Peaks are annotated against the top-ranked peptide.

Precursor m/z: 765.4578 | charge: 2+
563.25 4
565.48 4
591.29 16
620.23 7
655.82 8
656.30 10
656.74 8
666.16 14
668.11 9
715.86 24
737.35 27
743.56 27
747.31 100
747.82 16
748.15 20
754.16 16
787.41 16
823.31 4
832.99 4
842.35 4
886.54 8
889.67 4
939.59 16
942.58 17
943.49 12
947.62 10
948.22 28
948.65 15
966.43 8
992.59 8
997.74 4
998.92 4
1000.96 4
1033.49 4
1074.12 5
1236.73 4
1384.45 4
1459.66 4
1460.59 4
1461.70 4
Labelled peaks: 591.29 is y6 | 787.41 is y8 | 886.54 is y9 | 1033.49 is y10 | 743.56 is b7 | 939.59 is b9 | 1236.73 is b12
Best candidate: KALAIFVPVPSLAGF (0.90)
PTMs: none; Formula: C76H120N16O17; Theoretical neutral mass: 1528.9017 Da; Precursor mass error: -0.5 ppm; Bonds covered: 5 of 14; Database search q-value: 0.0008; Source protein: Small ribosomal subunit protein eS7A (RPS7A, P26786); Observed mass: 1528.901 Da; Cleavage: one end was not made by the enzyme; Residues whose order the peaks leave open: K1-I5, P8-V9, P10-L12, A13-F15

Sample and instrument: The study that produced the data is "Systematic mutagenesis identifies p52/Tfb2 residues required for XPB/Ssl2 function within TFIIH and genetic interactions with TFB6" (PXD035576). The material is from Saccharomyces cerevisiae. Sample conditions: material: Rad3-protein A immunoprecipitate (TFIIH) from whole-cell extract; medium: CSM minus leucine; extract: IgG pull-down, TEV elution, trypsin digest. Proteins were proteolysed with trypsin. The experiment used Orbitrap Eclipse as its mass spectrometer. Expect fragment mass errors of up to 0.5 m/z.